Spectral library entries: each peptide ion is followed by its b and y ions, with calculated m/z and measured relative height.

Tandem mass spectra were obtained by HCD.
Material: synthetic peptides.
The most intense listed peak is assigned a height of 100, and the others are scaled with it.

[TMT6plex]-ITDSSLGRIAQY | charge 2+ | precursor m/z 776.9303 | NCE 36
182.081  5.00% "y1"; 310.140  6.00% "y2"
343.254  40.99% "b1"; 381.177  2.00% "y3"
444.302  12.00% "b2"; 530.303  27.00% "b8 2+"
559.329  77.98% "b3"; 586.845  9.00% "b9 2+"
622.364  10.00% "b10 2+"; 646.361  15.00% "b4"
650.362  5.00% "y5"; 686.393  21.00% "b11 2+"
707.383  9.00% "y6"; 733.393  48.00% "b5"
820.468  7.00% "y7"; 846.477  21.00% "b6"
903.498  15.00% "b7"; 907.500  9.00% "y8"
994.532  100.00% "y9"; 1059.600  2.00% "b8"
1109.559  14.00% "y10"; 1210.606  47.00% "y11"

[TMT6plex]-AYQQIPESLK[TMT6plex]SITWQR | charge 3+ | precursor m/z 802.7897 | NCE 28
175.119  27.27% "y1"; 301.207  27.27% "b1"
303.178  9.09% "y2"; 464.271  15.91% "b2"
489.257  4.54% "y3"; 574.343  4.54% "y7 2+"
590.305  9.09% "y4"; 592.329  18.18% "b3"
630.885  4.54% "y8 2+"; 674.401  52.29% "y9 2+"
703.389  4.54% "y5"; 720.388  40.92% "b4"
787.449  100.00% "y11 2+"; 790.421  13.64% "y6"
808.974  31.81% "b10 2+"; 833.472  45.46% "b5"
843.991  18.18% "y12 2+"; 852.490  9.09% "b11 2+"
908.020  6.82% "y13 2+"; 909.032  25.00% "b12 2+"
959.556  13.64% "b13 2+"; 972.049  11.36% "y14 2+"
1052.596  6.82% "b14 2+"; 1053.581  25.00% "y15 2+"
1116.625  22.73% "b15 2+"; 1573.890  6.82% "y11"

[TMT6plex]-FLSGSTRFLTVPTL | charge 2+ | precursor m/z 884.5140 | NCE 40
132.102  3.00% "y1"; 233.150  42.99% "y2"
330.202  52.98% "y3"; 377.239  100.00% "b1"
429.271  3.00% "y4"; 489.782  33.01% "b7 2+"
490.323  37.01% "b2"; 563.316  8.00% "b8 2+"
577.355  20.00% "b3"; 619.858  12.00% "b9 2+"
634.376  21.00% "b4"; 670.382  30.00% "b10 2+"
719.916  9.00% "b11 2+"; 721.408  25.00% "b5"
768.443  2.00% "b12 2+"; 822.456  13.00% "b6"
946.572  3.00% "y8"; 978.557  3.00% "b7"
1047.620  3.00% "y9"; 1134.652  2.00% "y10"
1191.673  6.00% "y11"; 1238.709  3.00% "b9"
1278.705  23.00% "y12"; 1339.757  8.00% "b10"
1391.789  13.00% "y13"; 1438.826  3.00% "b11"

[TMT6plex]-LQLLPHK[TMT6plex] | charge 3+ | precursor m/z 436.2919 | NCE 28
257.171  25.00% "y2 2+"; 305.697  100.00% "y3 2+"
343.254  2.00% "b1"; 362.239  3.00% "y4 2+"
376.276  24.00% "y1"; 466.300  2.00% "b6 2+"
471.313  26.00% "b2"; 513.335  16.00% "y2"
584.397  43.99% "b3"; 610.387  37.99% "y3"
697.481  23.00% "b4"

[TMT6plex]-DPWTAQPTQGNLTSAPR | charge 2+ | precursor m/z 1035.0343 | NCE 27
175.119  2.00% "y1"; 272.172  9.00% "y2"
343.209  4.00% "y3"; 345.197  100.00% "b1"
430.241  4.00% "y4"; 442.250  3.00% "b2"
531.289  3.00% "y5"; 628.329  11.00% "b3"
644.373  2.00% "y6"; 729.377  11.00% "b4"
758.416  1.00% "y7"; 800.414  15.00% "b5"
815.437  6.00% "y8"; 862.939  24.00% "y16 2+"
928.473  38.99% "b6"; 943.496  2.00% "y9"
1025.525  2.00% "b7"; 1044.543  1.00% "y10"
1126.573  2.00% "b8"; 1141.596  34.01% "y11"
1254.632  1.00% "b9"; 1269.655  7.00% "y12"
1340.692  6.00% "y13"; 1441.739  4.00% "y14"
1724.871  9.00% "y16"

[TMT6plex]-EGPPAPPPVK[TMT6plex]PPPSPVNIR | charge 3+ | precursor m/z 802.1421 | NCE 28
175.119  3.00% "y1"; 359.213  10.00% "b1"
416.234  8.00% "b2"; 440.256  3.00% "y8 2+"
488.782  11.00% "y9 2+"; 513.287  3.00% "b3"
598.367  1.00% "y5"; 667.411  10.00% "y10 2+"
681.377  25.00% "b5"; 714.934  100.00% "b10 2+"
763.461  5.00% "b11 2+"; 765.472  3.00% "y12 2+"
778.430  2.00% "b6"; 782.452  3.00% "y7"
813.998  4.00% "y13 2+"; 862.525  23.00% "y14 2+"
879.505  5.00% "y8"; 904.030  1.00% "b14 2+"
946.570  2.00% "y16 2+"; 976.557  35.01% "y9"
995.096  5.00% "y17 2+"; 1023.607  5.00% "y18 2+"
1059.112  1.00% "b17 2+"; 1071.604  2.00% "b9"
1115.654  1.00% "b18 2+"; 1333.815  1.00% "y10"
1428.861  2.00% "b10"; 1529.937  1.00% "y12"

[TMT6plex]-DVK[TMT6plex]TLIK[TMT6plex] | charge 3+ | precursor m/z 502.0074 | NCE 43
345.197  89.99% "b1"; 376.276  100.00% "y1"
401.265  16.00% "b3 2+"; 444.266  25.00% "b2"
451.789  33.01% "b4 2+"; 489.360  54.98% "y2"
508.331  56.01% "b5 2+"; 530.878  14.00% "y5 2+"
564.873  24.00% "b6 2+"; 580.413  46.00% "y6 2+"
602.444  26.00% "y3"; 703.492  36.01% "y4"
801.523  3.00% "b3"; 902.571  7.00% "b4"

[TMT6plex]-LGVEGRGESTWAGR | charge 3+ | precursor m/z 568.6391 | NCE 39
175.119  41.67% "y1"; 232.140  9.72% "y2"
303.178  19.45% "y3"; 343.254  13.89% "b1"
400.276  23.61% "b2"; 421.258  18.05% "b6 2+"
449.769  1.39% "b7 2+"; 489.257  20.84% "y4"
499.344  37.50% "b3"; 510.254  1.39% "y9 2+"
514.290  12.50% "b8 2+"; 538.765  100.00% "y10 2+"
557.806  5.55% "b9 2+"; 590.305  15.28% "y5"
603.286  2.78% "y11 2+"; 608.330  26.39% "b10 2+"
628.387  40.28% "b4"; 652.821  2.78% "y12 2+"
677.337  30.57% "y6"; 681.331  25.00% "y13 2+"
685.408  8.33% "b5"; 701.370  18.05% "b11 2+"
736.888  12.50% "b12 2+"; 765.399  22.22% "b13 2+"
806.379  5.55% "y7"; 863.401  27.78% "y8"

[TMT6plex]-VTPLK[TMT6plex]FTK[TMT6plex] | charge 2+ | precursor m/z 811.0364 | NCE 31
329.239  77.98% "b1"; 376.276  32.01% "y1"
430.286  75.00% "b2"; 477.323  16.00% "y2"
491.328  5.00% "y4 2+"; 499.344  5.00% "b5 2+"
572.878  8.00% "b6 2+"; 596.397  64.01% "y6 2+"
623.402  13.00% "b7 2+"; 624.392  23.00% "y3"
640.423  9.00% "b4"; 646.921  64.99% "y7 2+"
981.650  17.00% "y4"; 997.681  20.00% "b5"
1094.734  6.00% "y5"; 1144.749  12.00% "b6"
1191.786  100.00% "y6"; 1245.797  10.00% "b7"
1292.834  79.00% "y7"

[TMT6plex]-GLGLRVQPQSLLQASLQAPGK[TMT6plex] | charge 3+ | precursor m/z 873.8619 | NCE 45
265.679  7.00% "y3 2+"; 287.192  10.00% "b1"
363.745  6.00% "b5 2+"; 376.276  37.99% "y1"
400.276  8.00% "b2"; 413.279  1.00% "b6 2+"
433.297  25.00% "y2"; 457.297  12.00% "b3"
477.308  9.00% "b7 2+"; 525.835  4.00% "b8 2+"
530.350  100.00% "y3"; 570.381  11.00% "b4"
589.864  21.00% "b9 2+"; 601.387  30.00% "y4"
633.380  48.00% "b10 2+"; 689.922  33.01% "b11 2+"
726.482  6.00% "b5"; 729.446  5.00% "y5"
746.464  20.00% "b12 2+"; 810.493  21.00% "b13 2+"
825.551  7.00% "b6"; 846.012  6.00% "b14 2+"
889.528  3.00% "b15 2+"; 929.562  3.00% "y7"
953.609  9.00% "b7"; 1000.599  2.00% "y8"
1050.662  1.00% "b8"; 1110.655  1.00% "y19 2+"
1178.721  4.00% "b9"; 1265.753  6.00% "b10"
1378.837  4.00% "b11"; 1491.921  5.00% "b12"
1619.979  1.00% "b13"

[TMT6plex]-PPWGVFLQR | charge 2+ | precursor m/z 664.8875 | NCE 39
175.119  100.00% "y1"; 303.178  11.00% "y2"
327.223  10.00% "b1"; 416.262  5.00% "y3"
501.780  3.00% "y8 2+"; 563.330  9.00% "y4"
610.355  10.00% "b3"; 662.398  4.00% "y5"
667.377  38.99% "b4"; 719.420  18.99% "y6"
766.445  50.98% "b5"; 905.499  10.00% "y7"
913.513  37.99% "b6"; 1002.552  56.01% "y8"
1026.597  12.00% "b7"

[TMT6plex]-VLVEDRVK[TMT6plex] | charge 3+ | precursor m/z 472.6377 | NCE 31
316.226  58.98% "y3 2+"; 329.239  14.00% "b1"
373.740  100.00% "y4 2+"; 376.276  34.01% "y1"
442.323  20.00% "b2"; 471.285  18.01% "b6 2+"
475.344  21.00% "y2"; 487.795  3.00% "y6 2+"
520.819  2.00% "b7 2+"; 541.391  23.00% "b3"
544.337  15.00% "y7 2+"; 670.434  43.99% "b4"
785.461  21.00% "b5"; 1087.667  2.00% "y7"

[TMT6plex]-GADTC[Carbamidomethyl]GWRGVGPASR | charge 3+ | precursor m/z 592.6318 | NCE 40
175.119  100.00% "y1"; 215.624  2.00% "y4 2+"
244.135  4.00% "y5 2+"; 262.151  7.00% "y2"
287.192  7.00% "b1"; 333.188  5.00% "y3"
358.229  11.00% "b2"; 400.230  3.00% "y8 2+"
430.241  14.00% "y4"; 473.256  70.02% "b3"
487.262  42.99% "y5"; 493.270  5.00% "y9 2+"
521.781  6.00% "y10 2+"; 567.272  11.00% "b8 2+"
574.303  17.00% "b4"; 586.331  15.00% "y6"
595.782  14.00% "b9 2+"; 601.796  6.00% "y11 2+"
643.352  72.02% "y7"; 645.317  7.00% "b10 2+"
652.320  66.99% "y12 2+"; 673.827  50.98% "b11 2+"
709.833  3.00% "y13 2+"; 722.354  12.00% "b12 2+"
734.334  15.00% "b5"; 757.872  10.00% "b13 2+"
791.356  37.99% "b6"; 801.388  23.00% "b14 2+"
977.435  8.00% "b7"